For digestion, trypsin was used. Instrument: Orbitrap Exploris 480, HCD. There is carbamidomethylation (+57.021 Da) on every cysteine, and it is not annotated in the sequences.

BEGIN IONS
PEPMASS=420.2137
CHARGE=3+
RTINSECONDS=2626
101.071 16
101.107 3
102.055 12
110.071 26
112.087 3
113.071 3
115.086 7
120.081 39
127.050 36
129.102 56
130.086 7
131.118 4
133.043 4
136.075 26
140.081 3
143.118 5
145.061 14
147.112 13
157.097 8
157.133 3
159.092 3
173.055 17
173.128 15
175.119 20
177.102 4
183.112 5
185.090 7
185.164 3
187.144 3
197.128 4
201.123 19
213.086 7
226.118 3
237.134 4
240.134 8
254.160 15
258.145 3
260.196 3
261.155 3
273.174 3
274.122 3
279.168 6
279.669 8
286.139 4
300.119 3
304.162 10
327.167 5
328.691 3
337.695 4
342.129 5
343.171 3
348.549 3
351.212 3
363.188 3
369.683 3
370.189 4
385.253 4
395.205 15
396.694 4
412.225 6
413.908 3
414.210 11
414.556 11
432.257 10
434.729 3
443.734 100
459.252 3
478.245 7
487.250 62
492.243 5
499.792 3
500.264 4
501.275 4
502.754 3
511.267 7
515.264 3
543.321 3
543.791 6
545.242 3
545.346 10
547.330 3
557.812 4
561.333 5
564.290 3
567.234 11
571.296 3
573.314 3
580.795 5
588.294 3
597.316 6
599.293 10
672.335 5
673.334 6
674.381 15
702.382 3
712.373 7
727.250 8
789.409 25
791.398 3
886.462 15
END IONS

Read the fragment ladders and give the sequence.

The precursor sits at m/z 420.2137 with charge 3+, so the neutral mass is 1257.619 Da.

y series (read from the C-terminus; start 19.018, water plus a proton):
y1 175.119: +156.101 = R
y2 304.162: +129.043 = E
y3 432.257: +128.095 = K
y4 545.346: +113.089 = L/I
y5 674.381: +129.035 = E
y6 789.409: +115.028 = D
y7 886.462: +97.053 = P
MH+ minus the last y ion: 372.16 = a mass that would fit W + W

b ions in order from the N-terminus, measured from a proton (1.007):
b2 173.055: +172.048 = tentatively D + G, order unknown
b3 286.139: +113.084 = L/I

From b 286.139, y 886.462 and the neutral mass: 87.03 = S

So far the sequence reads [172.048 Da]LSPDELKER, with masses in place of the unread parts. Leu and Ile weigh the same, so both are written L.

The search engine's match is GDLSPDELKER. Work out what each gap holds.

172.048: GD, 172.048 by calculation
Total: 1257.620 Da calculated, 1257.619 Da from the precursor.

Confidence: confident, 99%
Assigned peaks: 101.107 = immonium K | 102.055 = immonium E | 112.087 = immonium R-NH3 | 145.061 = a2 | 173.055 = b2 | 175.119 = y1 | 258.145 = a3 | 273.174 = y4(2+) | 286.139 = b3 | 300.119 = internal-SPD | 304.162 = y2 | 328.691 = y5-H2O(2+) | 337.695 = y5(2+) | 342.129 = internal-PDE | 395.205 = y6(2+) | 414.210 = p-H2O(3+) | 432.257 = y3 | 434.729 = y7-H2O(2+) | 443.734 = y7(2+) | 478.245 = b9(2+) | 487.250 = y8(2+) | 543.791 = y9(2+) | 545.346 = y4 | 567.234 = b6-H2O | 674.381 = y5 | 789.409 = y6 | 886.462 = y7